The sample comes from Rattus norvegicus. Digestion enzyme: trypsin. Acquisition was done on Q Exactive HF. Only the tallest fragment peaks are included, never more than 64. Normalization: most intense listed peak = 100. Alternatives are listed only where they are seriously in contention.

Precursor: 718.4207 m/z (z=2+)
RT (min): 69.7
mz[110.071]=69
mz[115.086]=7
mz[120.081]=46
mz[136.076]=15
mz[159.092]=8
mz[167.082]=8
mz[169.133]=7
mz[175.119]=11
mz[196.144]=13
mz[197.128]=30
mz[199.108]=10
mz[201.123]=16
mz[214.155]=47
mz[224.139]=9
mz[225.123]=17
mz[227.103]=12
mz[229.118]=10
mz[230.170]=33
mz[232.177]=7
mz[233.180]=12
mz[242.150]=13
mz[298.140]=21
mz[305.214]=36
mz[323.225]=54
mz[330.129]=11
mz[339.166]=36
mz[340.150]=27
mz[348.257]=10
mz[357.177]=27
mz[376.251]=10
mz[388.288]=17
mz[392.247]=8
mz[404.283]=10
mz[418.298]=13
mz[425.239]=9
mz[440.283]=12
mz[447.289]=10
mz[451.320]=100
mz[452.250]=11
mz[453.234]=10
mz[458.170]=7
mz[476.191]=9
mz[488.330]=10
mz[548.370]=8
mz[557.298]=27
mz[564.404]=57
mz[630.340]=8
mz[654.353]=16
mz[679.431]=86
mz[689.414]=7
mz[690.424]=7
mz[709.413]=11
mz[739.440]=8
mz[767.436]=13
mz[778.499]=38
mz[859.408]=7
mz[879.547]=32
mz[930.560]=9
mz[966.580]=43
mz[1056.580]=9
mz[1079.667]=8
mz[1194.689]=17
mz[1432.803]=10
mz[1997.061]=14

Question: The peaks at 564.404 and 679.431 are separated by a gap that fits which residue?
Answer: Measured gap 115.027 versus residue mass 115.027: a match to aspartate (D).

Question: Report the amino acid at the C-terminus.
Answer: That is lysine (K).

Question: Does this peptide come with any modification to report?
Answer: Yes, modified as follows: a TMTpro tag on K10.

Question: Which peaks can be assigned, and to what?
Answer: 451.320: y1, 564.404: y2, 679.431: y3, 778.499: y4, 879.547: y5, 966.580: y6, 1079.667: y7, 1194.689: y8, 242.150: b2, 357.177: b3, 557.298: b5, 224.139: b2-H2O, 225.123: b2-NH3, 339.166: b3-H2O, 340.150: b3-NH3, 452.250: b4-H2O, 453.234: b4-NH3, 214.155: a2, 709.413: precursor-H2O++, 201.123: int(LS), 229.118: int(ID), 305.214: cleaved tag

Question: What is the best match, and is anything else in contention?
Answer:
1. QIDLSTVDLK(tmtpro), probability 99%

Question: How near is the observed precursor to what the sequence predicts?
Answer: Theoretical m/z 718.4200; mass error +1.0 ppm.

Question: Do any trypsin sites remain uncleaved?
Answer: No missed cleavages.

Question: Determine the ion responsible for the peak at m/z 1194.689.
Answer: The peak at m/z 1194.689 belongs to y8, i.e. the last 8 residues (DLSTVDLK), charge 1+.

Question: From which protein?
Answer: Mesencephalic astrocyte-derived neurotrophic factor (Manf, P0C5H9), residues 121 to 130.